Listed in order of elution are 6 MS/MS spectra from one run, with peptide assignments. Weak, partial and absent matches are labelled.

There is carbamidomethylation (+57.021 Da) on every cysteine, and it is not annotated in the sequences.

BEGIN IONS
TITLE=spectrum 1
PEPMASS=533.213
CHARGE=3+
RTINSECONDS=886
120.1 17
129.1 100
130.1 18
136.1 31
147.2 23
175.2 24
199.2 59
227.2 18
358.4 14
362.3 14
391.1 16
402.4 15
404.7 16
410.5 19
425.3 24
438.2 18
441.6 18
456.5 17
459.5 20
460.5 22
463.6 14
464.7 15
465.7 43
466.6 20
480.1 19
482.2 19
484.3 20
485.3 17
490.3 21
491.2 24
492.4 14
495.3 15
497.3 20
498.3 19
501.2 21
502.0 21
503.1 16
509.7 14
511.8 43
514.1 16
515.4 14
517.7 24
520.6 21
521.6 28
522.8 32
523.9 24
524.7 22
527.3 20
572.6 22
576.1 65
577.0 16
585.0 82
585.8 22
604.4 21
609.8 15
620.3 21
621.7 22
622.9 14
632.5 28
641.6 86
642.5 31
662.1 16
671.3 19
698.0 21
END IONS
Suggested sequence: M[Oxidation]QDYNKDDM[Oxidation]SYR
P(correct): 0.99
Other possibilities: -
Fragment assignments: y1 (175.2), y3 (425.3), y7^2+ (465.7), y8^2+ (522.8), y9^2+ (604.4), y10^2+ (662.1), b3 (391.1), b7^2+ (456.5), a1 (120.1), imm. Y (136.1)

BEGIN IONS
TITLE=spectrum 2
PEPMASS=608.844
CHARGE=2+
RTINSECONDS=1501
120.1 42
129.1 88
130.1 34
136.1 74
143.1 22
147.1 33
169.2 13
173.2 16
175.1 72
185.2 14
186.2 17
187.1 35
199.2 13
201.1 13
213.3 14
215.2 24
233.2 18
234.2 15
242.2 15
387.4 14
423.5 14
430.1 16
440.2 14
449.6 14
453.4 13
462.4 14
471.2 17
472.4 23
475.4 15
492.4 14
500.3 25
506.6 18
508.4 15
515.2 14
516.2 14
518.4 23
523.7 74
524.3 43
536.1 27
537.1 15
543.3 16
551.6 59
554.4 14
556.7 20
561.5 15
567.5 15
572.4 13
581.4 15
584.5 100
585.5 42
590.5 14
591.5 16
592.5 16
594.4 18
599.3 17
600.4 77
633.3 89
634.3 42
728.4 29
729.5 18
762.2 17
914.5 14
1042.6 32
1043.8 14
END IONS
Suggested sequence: EITKLNEELK
P(correct): 0.50
Other possibilities: DVFRDPALKR (0.25)
The evidence is split between these peptides.
Fragment assignments (top candidate): y1 (147.1), y4 (518.4), b4 (472.4), y1-H2O (129.1), y2-H2O (242.2), y4-H2O (500.3), b5-H2O (567.5), a2 (215.2)

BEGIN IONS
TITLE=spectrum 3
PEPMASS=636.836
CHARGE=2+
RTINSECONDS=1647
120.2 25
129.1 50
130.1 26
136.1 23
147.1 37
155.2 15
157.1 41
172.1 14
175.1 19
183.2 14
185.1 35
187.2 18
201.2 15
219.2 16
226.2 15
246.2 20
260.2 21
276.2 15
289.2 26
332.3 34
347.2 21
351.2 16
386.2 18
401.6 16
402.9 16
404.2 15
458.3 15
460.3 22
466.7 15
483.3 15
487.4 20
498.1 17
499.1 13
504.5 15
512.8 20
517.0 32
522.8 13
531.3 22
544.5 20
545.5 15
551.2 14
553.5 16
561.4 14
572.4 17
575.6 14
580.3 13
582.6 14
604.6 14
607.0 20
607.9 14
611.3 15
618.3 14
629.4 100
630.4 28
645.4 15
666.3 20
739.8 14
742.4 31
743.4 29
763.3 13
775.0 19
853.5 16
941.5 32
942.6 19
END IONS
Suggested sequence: AIM[Oxidation]AQLPQEQK
P(correct): 0.80
Other possibilities: -
Fragment assignments: y1 (147.1), y5 (629.4), y6 (742.4), y8 (941.5), b2 (185.1), b3 (332.3), b5 (531.3), y1-H2O (129.1), y5-H2O (611.3), a2 (157.1), y5 M+1 (630.4), y8 M+1 (942.6)

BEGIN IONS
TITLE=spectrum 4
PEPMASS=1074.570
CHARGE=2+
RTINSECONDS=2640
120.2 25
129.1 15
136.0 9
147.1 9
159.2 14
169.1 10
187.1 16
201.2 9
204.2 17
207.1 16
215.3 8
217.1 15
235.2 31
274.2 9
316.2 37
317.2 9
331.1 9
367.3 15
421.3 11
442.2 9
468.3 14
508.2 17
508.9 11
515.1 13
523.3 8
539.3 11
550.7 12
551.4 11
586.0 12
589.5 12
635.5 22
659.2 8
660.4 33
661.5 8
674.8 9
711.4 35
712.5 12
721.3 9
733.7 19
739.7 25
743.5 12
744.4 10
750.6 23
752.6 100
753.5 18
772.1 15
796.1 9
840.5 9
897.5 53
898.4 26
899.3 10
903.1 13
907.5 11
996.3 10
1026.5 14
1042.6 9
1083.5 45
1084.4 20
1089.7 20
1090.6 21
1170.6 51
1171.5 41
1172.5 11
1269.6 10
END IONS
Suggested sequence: no peptide assigned

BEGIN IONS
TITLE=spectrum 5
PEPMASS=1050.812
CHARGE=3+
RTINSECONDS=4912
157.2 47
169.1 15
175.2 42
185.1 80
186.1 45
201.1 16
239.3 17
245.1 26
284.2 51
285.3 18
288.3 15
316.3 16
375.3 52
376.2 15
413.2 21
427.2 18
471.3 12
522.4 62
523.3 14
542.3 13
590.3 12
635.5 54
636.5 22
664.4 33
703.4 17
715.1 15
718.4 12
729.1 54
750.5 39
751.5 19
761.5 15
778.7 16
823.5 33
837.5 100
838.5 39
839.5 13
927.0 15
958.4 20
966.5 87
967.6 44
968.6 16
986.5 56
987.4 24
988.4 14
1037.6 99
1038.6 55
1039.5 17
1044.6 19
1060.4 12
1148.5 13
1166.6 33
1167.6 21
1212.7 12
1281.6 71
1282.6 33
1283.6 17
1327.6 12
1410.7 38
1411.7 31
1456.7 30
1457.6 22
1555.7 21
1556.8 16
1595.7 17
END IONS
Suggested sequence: unassigned

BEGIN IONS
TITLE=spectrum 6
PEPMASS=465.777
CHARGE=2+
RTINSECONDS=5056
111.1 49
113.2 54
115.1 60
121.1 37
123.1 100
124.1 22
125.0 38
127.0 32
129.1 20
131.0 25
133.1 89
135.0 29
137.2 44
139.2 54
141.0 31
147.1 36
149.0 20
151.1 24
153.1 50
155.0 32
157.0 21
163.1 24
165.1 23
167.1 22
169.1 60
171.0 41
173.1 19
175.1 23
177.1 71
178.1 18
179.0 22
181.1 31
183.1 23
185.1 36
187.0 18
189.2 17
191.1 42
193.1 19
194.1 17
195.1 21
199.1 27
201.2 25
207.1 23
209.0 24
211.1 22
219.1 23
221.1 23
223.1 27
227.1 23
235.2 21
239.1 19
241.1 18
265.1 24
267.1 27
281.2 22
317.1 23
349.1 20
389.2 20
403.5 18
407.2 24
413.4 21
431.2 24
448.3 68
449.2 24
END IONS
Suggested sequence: NSSVIVRR
P(correct): 0.60
Other possibilities: -
Fragment assignments: y1 (175.1)

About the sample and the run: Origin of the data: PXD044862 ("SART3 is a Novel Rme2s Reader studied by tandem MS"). Source organism: Homo sapiens. Sample conditions: strain: HEK293T; material: cells; extract: GFP-Trap immunoprecipitation. Protease for the digest: trypsin. The instrument was Orbitrap Fusion, and the fragmentation method was HCD. Fragment tolerance: 0.5 m/z.